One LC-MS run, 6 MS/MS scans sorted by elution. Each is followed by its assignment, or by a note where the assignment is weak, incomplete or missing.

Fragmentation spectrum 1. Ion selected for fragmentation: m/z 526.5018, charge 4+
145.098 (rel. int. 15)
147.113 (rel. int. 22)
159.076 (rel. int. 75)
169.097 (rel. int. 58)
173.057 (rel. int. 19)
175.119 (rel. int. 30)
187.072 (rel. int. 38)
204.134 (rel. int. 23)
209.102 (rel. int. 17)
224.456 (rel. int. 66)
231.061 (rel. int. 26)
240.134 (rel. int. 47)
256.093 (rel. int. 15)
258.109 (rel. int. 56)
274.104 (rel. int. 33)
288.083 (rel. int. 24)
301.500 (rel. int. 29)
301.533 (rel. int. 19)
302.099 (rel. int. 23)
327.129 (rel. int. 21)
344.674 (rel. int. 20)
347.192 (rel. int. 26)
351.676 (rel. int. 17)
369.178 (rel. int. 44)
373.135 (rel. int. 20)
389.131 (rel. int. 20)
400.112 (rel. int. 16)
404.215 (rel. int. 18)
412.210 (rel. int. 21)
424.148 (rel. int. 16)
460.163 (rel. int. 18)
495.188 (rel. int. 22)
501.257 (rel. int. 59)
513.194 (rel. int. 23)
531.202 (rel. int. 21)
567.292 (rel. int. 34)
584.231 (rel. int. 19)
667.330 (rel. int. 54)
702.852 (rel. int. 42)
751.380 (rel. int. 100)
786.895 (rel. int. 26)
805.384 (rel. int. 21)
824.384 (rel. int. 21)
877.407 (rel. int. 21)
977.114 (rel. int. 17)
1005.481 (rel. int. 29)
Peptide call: TGDDAAAPAAEKAESADK[+57.0215]AEK, tentative or TGDDAAAPAAEKAE[+57.0215]SADKAEK, speculative or TGDDAAAPAAEKAESAD[+57.0215]KAEK, speculative or TGDDAAAPAAEKAESADKAE[+57.0215]K, speculative
The fragments leave the site open.
Explained peaks, taking the likeliest candidate: y14^2 (751.380); b2 (159.076); y14^3 (501.257); AP internal (169.097); DAA internal (258.109); y12^2 (667.330); y6^3 (240.134); PAAE internal (369.178); y13^2 (702.852); DA internal (187.072); y10^2 (567.292); b3 (274.104); y9 (1005.481); y3 (347.192); y15^2 (786.895); DD internal (231.061); GDD internal (288.083); b6-H2O (513.194); DDA internal (302.099); y1 (147.113); b6 (531.202); DDAA internal (373.135); b4 (389.131); GD internal (173.057); b7-H2O (584.231); b5 (460.163); b3-H2O (256.093)

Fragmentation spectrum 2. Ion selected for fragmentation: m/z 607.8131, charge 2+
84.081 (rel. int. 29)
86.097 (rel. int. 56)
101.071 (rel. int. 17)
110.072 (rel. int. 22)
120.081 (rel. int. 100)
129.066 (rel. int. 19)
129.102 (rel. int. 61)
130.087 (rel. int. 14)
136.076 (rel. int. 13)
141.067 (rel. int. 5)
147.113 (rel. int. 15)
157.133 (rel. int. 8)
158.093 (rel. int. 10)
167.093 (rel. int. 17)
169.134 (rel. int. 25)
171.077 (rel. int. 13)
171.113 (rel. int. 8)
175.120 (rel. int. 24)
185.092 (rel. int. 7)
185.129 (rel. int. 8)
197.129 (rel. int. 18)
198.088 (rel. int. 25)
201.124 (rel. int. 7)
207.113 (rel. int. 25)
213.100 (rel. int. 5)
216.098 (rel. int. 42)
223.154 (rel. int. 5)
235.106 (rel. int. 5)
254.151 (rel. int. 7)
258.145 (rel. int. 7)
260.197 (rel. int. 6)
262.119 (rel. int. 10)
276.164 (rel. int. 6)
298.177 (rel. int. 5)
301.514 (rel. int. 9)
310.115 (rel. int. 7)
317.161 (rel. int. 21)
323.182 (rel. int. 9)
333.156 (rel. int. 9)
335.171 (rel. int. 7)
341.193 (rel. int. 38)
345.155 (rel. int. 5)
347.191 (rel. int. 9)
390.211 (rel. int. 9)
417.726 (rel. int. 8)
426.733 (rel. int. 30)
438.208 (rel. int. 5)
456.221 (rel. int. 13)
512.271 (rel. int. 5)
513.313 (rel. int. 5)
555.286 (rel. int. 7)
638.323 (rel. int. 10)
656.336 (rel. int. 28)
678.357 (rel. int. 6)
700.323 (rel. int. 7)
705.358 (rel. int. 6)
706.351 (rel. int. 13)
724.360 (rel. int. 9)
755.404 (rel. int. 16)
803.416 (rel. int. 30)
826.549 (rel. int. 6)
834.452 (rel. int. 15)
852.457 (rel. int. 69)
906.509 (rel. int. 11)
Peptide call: GASFPVTVDH[+57.0215]K, fair
Explained peaks: imm. F (120.081); y7 (852.457); y1-H2O (129.102); b3 (216.098); y2 (341.193); y7^2 (426.733); imm. K-NH3 (84.081); y5 (656.336); PV-CO internal (169.134); b3-H2O (198.088); SF-CO internal (207.113); imm. H (110.072); b2 (129.066); PV internal (197.129); a2 (101.071); y6 (755.404); y7-H2O (834.452); y1 (147.113); y1-NH3 (130.087); y3 (456.221); PVTVDH[+57.0215] internal (706.351); y5-H2O (638.323); y2-H2O (323.182); y7-H2O^2 (417.726); VT internal (201.124); y4 (555.286); DH[+57.0215] internal (310.115); b4-H2O (345.155); y3-H2O (438.208); PVTVD internal (512.271); PVT internal (298.177); SF internal (235.106)

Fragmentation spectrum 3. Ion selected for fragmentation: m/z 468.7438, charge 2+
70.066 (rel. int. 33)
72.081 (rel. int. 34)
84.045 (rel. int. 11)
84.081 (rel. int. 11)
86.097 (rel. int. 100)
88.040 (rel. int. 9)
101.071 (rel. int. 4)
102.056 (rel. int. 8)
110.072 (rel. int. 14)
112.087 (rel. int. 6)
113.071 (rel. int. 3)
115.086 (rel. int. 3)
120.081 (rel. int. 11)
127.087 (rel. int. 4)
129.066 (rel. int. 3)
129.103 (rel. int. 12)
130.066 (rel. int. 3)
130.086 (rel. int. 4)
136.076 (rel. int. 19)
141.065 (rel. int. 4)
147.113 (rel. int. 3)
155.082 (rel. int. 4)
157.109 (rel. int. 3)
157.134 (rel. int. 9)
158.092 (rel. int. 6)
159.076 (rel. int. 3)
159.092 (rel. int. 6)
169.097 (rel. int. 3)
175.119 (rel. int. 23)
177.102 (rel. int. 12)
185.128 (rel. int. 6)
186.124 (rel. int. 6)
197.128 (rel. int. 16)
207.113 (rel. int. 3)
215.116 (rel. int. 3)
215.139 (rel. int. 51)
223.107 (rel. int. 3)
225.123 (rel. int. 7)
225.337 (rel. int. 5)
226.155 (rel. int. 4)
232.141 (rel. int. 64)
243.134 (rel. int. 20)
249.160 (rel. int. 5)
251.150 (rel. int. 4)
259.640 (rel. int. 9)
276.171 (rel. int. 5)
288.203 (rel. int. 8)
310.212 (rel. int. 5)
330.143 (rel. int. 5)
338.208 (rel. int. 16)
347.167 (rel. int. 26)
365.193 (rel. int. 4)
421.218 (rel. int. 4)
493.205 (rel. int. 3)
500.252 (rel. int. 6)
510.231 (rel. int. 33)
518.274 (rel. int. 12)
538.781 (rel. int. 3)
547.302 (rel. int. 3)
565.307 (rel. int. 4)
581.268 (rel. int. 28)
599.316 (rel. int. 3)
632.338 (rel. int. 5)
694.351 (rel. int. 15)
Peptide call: ELLAYN[+0.9840]GR, firm
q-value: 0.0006; From protein: ABC transporter ATP-binding protein (OGH68_15785, A0ABY6IA03)
Explained peaks: imm. L/I (86.097); y2 (232.141); a2 (215.139); y4 (510.231); y5 (581.268); y3 (347.167); y1 (175.119); b2 (243.134); imm. Y (136.076); b3-H2O (338.208); y6 (694.351); imm. E-H2O (84.045); LA-CO internal (157.134); a1 (102.056); b2-H2O (225.123); y1-NH3 (158.092); LA internal (185.128); imm. R-NH3 (112.087); y3-NH3 (330.143); y4-NH3 (493.205); y2-NH3 (215.116); y1-H2O (157.109)

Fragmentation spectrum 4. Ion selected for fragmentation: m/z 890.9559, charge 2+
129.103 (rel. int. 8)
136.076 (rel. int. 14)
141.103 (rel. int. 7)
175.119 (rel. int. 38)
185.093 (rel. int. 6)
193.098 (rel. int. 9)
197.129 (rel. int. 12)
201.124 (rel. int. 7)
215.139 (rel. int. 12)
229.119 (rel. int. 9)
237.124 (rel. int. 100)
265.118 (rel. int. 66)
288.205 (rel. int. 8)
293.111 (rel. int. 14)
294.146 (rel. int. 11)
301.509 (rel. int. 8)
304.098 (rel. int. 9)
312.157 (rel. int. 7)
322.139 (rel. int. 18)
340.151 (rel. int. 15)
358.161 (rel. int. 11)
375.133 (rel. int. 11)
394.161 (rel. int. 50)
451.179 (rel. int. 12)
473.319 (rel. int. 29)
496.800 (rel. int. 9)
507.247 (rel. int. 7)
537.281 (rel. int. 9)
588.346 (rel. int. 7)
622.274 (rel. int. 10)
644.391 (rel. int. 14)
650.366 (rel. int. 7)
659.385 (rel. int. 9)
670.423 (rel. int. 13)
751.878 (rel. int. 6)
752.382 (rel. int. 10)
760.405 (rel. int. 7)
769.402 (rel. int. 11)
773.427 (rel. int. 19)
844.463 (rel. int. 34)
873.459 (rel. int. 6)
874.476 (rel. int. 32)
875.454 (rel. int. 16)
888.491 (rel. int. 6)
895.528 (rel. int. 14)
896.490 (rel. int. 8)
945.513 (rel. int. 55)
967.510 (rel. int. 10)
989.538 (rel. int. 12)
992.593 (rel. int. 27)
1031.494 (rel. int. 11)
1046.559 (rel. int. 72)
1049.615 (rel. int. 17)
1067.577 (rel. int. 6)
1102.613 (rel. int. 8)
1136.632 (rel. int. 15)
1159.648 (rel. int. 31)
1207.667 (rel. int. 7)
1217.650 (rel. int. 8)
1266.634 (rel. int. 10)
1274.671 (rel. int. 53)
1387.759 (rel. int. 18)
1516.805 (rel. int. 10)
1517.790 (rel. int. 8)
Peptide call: TYEIDLTTANADK[+57.0215]LR, fair
Explained peaks: a2 (237.124); y9 (1046.559); b2 (265.118); y8 (945.513); y11 (1274.671); b3 (394.161); y1 (175.119); y7 (844.463); y10 (1159.648); y3 (473.319); y6 (773.427); y12 (1387.759); EID-H2O internal (340.151); imm. Y (136.076); YE internal (293.111); LT-H2O internal (197.129); LT internal (215.139); EID internal (358.161); b5 (622.274); y13 (1516.805); y5 (659.385); ID internal (229.119); y2 (288.205); y4 (588.346); ID-CO internal (201.124); b4 (507.247)

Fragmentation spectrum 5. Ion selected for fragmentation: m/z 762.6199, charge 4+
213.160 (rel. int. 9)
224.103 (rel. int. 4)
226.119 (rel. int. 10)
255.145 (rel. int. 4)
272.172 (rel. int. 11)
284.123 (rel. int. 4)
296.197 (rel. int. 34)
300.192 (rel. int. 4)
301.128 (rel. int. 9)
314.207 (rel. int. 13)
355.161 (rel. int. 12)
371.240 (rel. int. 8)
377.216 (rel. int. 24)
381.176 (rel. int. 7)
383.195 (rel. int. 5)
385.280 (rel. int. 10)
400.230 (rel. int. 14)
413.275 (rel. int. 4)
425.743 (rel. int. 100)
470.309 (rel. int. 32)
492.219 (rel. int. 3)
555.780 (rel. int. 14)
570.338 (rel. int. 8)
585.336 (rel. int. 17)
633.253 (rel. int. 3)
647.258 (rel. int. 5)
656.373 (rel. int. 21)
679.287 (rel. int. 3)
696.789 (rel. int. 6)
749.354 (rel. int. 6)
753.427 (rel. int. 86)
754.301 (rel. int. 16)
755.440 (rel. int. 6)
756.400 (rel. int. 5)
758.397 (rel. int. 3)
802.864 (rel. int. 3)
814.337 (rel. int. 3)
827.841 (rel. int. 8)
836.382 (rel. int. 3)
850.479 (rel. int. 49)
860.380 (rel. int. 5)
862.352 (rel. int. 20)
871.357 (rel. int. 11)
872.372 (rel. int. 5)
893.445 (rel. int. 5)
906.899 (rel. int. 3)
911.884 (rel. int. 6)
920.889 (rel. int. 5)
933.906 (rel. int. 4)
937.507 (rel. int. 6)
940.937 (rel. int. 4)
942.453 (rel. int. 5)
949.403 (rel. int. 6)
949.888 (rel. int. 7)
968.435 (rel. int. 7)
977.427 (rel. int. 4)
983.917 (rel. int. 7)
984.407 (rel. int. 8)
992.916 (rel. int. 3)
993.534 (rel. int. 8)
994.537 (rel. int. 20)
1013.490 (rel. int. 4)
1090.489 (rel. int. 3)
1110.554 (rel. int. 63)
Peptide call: VIPQEHSGISC[+57.0215]HC[+57.0215]VDFSVGSPPADVVPR selected as M+1, firm
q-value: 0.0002
Explained peaks: y8^2 (425.743); y7 (753.427); y8 (850.479); VVP internal (296.197); y4 (470.309); y7^2 (377.216); y6 (656.373); y10 (994.537); y5 (585.336); PQE internal (355.161); y2 (272.172); PQ internal (226.119); b2 (213.160); y3 (371.240); b17-H2O^2 (968.435); PPAD internal (381.176); y9 (937.507); PADV internal (383.195); b15^2 (860.380); y2-NH3 (255.145); PAD internal (284.123); b17^2 (977.427); b20-NH3^2 (1090.489); b14^2 (802.864); PQEH internal (492.219)

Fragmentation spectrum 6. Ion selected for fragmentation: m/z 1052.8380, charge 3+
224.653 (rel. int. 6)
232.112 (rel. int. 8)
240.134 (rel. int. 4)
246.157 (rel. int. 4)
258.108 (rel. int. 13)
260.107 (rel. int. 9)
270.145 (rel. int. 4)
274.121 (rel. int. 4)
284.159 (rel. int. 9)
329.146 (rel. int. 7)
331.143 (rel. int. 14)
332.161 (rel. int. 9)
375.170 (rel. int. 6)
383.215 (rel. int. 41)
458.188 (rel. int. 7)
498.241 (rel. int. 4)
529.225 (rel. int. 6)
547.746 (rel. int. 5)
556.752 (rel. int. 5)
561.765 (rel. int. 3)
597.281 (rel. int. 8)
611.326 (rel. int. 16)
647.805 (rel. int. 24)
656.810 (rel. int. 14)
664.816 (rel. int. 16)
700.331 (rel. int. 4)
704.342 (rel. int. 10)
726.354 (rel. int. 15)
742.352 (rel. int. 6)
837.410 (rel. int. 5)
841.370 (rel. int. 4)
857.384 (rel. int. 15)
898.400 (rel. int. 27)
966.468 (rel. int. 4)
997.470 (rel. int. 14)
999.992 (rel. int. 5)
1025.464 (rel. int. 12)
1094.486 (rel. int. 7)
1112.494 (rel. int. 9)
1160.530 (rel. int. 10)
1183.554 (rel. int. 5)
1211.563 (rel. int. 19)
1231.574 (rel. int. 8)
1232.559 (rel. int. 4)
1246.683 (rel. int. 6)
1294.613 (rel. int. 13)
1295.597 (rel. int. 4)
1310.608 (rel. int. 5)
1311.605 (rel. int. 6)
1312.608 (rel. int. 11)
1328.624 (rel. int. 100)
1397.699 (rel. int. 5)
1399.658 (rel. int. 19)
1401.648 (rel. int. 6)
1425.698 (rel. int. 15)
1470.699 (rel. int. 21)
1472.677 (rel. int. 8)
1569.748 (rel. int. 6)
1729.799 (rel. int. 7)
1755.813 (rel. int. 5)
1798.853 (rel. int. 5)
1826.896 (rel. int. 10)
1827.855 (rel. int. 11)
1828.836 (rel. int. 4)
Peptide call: DAAAEAGRDPASVTIC[+57.0215]VAAPAYVGDDLDHAR selected as M+2, firm
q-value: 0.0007
Explained peaks: y12 (1328.624); y3 (383.215); y8 (898.400); b14-H2O^2 (647.805); y14 (1470.699); b13 (1211.563); y13 (1399.658); y5 (611.326); y12^2 (664.816); y6 (726.354); b9 (857.384); b15 (1425.698); y9 (997.470); C[+57.0215]VA internal (331.143); b14^2 (656.810); b3 (258.108); b14-H2O (1294.613); b11 (1025.464); b14 (1312.608); y10 (1160.530); b15-H2O^2 (704.342); C[+57.0215]V internal (260.107); PAY internal (332.161); b12 (1112.494); y11 (1231.574); C[+57.0215]V-CO internal (232.112); b13-H2O^2 (597.281); b4 (329.146); b5 (458.188); b12-H2O (1094.486); y16 (1729.799); y12-NH3 (1311.605); TIC[+57.0215] internal (375.170); b8 (742.352); b6 (529.225); b12^2 (556.752); a15 (1397.699); y12-H2O (1310.608); b12-H2O^2 (547.746); y28^3 (966.468); y13^2 (700.331); b14-NH3 (1295.597); IC[+57.0215] internal (274.121); y4 (498.241); y2 (246.157); AAP internal (240.134)

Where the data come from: The sample originates from Streptomyces peucetius subsp. caesius. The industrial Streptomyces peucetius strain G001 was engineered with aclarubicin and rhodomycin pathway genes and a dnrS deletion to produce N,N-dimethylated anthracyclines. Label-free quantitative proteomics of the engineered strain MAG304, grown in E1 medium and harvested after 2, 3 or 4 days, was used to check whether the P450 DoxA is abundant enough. The digestion used trypsin. MS instrument: Q Exactive HF | fragmentation: HCD.